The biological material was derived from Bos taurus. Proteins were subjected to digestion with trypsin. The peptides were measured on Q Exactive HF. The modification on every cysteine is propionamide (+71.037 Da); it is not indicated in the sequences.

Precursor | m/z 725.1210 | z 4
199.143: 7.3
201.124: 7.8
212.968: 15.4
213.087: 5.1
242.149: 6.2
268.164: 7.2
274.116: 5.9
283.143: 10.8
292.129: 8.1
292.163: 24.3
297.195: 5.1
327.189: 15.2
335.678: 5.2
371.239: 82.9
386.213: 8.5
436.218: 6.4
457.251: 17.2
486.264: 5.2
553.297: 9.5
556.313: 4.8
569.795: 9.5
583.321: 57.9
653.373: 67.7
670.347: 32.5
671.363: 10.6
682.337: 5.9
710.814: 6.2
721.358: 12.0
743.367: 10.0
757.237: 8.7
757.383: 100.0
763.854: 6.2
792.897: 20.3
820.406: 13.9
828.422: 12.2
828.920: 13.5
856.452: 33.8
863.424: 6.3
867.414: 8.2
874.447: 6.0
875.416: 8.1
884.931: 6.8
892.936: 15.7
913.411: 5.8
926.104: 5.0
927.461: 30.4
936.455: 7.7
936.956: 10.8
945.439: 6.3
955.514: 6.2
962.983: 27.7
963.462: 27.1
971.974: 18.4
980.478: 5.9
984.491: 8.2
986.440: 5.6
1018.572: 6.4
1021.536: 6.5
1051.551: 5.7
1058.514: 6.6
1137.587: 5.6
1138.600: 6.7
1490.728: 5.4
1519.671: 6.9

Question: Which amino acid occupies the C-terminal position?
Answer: Arginine (R)

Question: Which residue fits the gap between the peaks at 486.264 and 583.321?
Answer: Gap of 97.057 observed, consistent with residue mass 97.053 for proline (P).

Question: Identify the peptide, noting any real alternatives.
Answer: VGPAEVENALAEHPAVAESAVVSSPDPVR
Estimated confidence: confident, 99%

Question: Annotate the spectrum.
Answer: 199.143: internal VV, 213.087: internal PD, 242.149: internal AVA, 268.164: internal PAV, 292.163: y5²⁺, 335.678: y6²⁺, 371.239: y3, 436.218: b5-H2O, 486.264: y4, 553.297: b6, 583.321: y5, 670.347: y6, 682.337: b7, 743.367: b15²⁺, 757.383: y7, 792.897: b16²⁺, 828.422: b17²⁺, 828.920: b17²⁺ M+1, 856.452: y8, 867.414: b9, 892.936: b18²⁺, 927.461: b19-H2O²⁺, 936.455: b19²⁺, 936.956: b19²⁺ M+1, 955.514: y9, 962.983: b20-H2O²⁺, 963.462: b10-NH3, 971.974: b20²⁺, 1051.551: b11

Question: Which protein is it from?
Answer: Acyl-coenzyme A synthetase ACSM1, mitochondrial (ACSM1, Q9BEA2), residues 479 to 507.

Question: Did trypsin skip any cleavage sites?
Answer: Missed cleavages: none.

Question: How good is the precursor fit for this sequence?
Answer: The calculated m/z comes out at 725.1214, for an error of -0.6 ppm.